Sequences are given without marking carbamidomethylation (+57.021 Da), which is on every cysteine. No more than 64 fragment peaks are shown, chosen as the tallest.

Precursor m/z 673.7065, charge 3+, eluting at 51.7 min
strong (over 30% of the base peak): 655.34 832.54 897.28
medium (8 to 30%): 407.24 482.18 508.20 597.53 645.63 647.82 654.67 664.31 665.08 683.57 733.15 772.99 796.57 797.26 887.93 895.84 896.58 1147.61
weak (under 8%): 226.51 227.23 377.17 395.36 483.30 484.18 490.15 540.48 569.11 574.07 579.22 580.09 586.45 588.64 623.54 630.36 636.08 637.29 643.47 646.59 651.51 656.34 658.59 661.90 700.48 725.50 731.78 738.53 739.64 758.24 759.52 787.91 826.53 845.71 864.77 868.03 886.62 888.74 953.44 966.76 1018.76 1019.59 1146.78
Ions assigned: 738.53 = y6 | 540.48 = y9²⁺ +IID | 569.11 = y10²⁺ +G | 597.53 = y11²⁺ +G | 647.82 = y12²⁺ +T | 683.57 = y13²⁺ +A | 733.15 = y14²⁺ +V | 797.26 = y15²⁺ +Q | 832.54 = y16²⁺ +A | 897.28 = y17²⁺ +E | 953.44 = y18²⁺ +L | 227.23 = b2 +LL | 725.50 = b7 | 826.53 = b8 +T | 887.93 = y17-H2O²⁺
Ranking:
  LLEAQVATGGIIDPVHSHR(+6.02) [firm]
Modified residues: a heavy SILAC label on R19; Formula: C82[13C]6H145N27O27; Theoretical neutral mass: 2018.1005 Da; Precursor mass error: -1.4 ppm; Explained intensity: 44%; Neutral mass: 2018.098 Da; Stretches of unproven order: I11-D13, P14-R19

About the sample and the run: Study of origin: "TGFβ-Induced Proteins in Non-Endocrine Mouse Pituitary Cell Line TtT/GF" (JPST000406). The specimen is from Mus musculus. Sample details: strain: TtT/GF; material: cultured cells; silac mix: vehicle (light) and SB431542 TGFβ receptor I inhibitor (heavy); fraction: fraction 24. The protease used was trypsin. Data acquired on LTQ Orbitrap. MS2 resolution: low (0.5 m/z tolerance).